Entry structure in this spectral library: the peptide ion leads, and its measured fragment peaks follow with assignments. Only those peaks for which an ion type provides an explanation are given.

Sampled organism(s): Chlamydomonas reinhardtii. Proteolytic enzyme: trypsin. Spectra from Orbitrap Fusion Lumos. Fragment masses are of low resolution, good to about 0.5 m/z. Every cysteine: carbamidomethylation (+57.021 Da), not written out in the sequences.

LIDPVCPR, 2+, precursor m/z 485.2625
<peaks>
1) 157.06  2 y1-H2O
2) 175.13  5 y1
3) 199.19  45 a2
4) 227.12  6 b2
5) 255.16  4 y2-NH3
6) 272.21  9 y2
7) 314.70  8 y5++
8) 342.21  3 b3
9) 432.23  8 y3
10) 433.12  3 y3 isotope
11) 531.30  10 y4
12) 532.15  4 y4 isotope
13) 611.34  4 y5-NH3
14) 628.37  100 y5
15) 726.31  2 y6-NH3
16) 743.42  25 y6
17) 744.36  13 y6 isotope
18) 856.49  5 y7
19) 857.48  2 y7 isotope
</peaks>
Reliability: 0.99

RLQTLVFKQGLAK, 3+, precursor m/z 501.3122
<peaks>
1) 129.11  41 a1 or y1-H2O
2) 147.10  23 y1
3) 201.16  12 y2-NH3
4) 323.04  40 y6++
5) 370.18  14 a3 or y4-H2O
6) 388.20  30 y4
7) 398.27  19 b3
8) 481.23  30 b4-H2O
9) 499.30  100 b4
10) 516.29  39 y5
11) 586.34  22 b10++
12) 612.38  56 b5
13) 644.34  21 y6
14) 711.51  47 b6
15) 712.50  19 b6 isotope
16) 791.55  35 y7
17) 792.65  23 y7 isotope
18) 858.68  38 b7
</peaks>
Reliability: 0.99

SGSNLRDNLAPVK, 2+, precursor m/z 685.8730
<peaks>
1) 129.13  28 y1-H2O
2) 147.13  33 y1
3) 246.11  10 y2
4) 343.19  71 y3
5) 414.18  8 y4
6) 422.67  14 b8++
7) 479.22  8 b9++
8) 513.22  10 y9++
9) 597.26  5 b6-H2O
10) 615.30  6 b6
11) 712.23  5 b7-H2O
12) 844.35  29 b8
13) 912.45  6 y8
14) 929.47  25 a9
15) 940.57  5 b9-NH3
16) 957.46  17 b9
17) 958.49  11 b9 isotope
18) 1000.54  56 a10
19) 1028.56  100 b10
20) 1224.66  9 b12
21) 1225.59  6 b12 isotope
</peaks>
Reliability: 0.99

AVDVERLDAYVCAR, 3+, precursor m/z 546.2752
<peaks>
1) 136.02  11 immonium Y
2) 143.05  63 a2
3) 171.12  15 b2
4) 175.11  14 y1
5) 246.09  5 y2
6) 286.21  9 b3
7) 389.06  9 y3-NH3
8) 406.09  9 y3
9) 505.34  9 y4
10) 514.23  4 b5
11) 562.25  7 y9++
12) 626.77  16 y10++
13) 668.38  12 y5
14) 676.28  37 y11++
15) 734.27  100 y12++
16) 739.42  30 y6
17) 740.38  9 y6 isotope
18) 854.33  9 y7
19) 967.40  14 y8
20) 968.42  9 y8 isotope
</peaks>
Reliability: 0.99

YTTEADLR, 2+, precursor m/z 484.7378
<peaks>
1) 158.16  3 y1-NH3
2) 175.15  19 y1
3) 237.14  39 a2
4) 247.16  9 b2-H2O
5) 265.18  6 b2
6) 271.22  6 y2-NH3
7) 288.22  100 y2
8) 348.18  3 b3-H2O
9) 385.20  21 y3-H2O
10) 403.29  8 y3
11) 474.38  22 y4
12) 475.28  5 y4 isotope
13) 585.32  6 y5-H2O
14) 603.37  23 y5
15) 604.31  6 y5 isotope
16) 686.42  3 y6-H2O
17) 704.41  73 y6
18) 787.48  3 y7-H2O
19) 805.50  26 y7
20) 806.44  14 y7 isotope
</peaks>
Reliability: 0.99

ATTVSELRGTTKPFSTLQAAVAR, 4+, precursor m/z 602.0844
<peaks>
1) 157.11  16 y1-H2O
2) 173.07  67 b2
3) 175.17  21 y1
4) 229.07  34 y2-NH3
5) 246.12  22 y2
6) 256.07  16 b3-H2O
7) 345.13  36 y3
8) 416.23  39 y4
9) 487.33  85 y5
10) 488.23  32 y5 isotope
11) 615.41  75 y6
12) 616.38  18 y6 isotope
13) 711.42  20 y7-NH3 or y20+++
14) 728.51  39 y7
15) 745.46  100 b14++
16) 829.57  19 y8
17) 830.45  22 a8 or b16-H2O++
18) 916.49  47 y9
19) 917.51  19 y9 isotope
20) 986.49  24 b19-H2O++
21) 1160.64  24 y11
</peaks>
Reliability: 0.99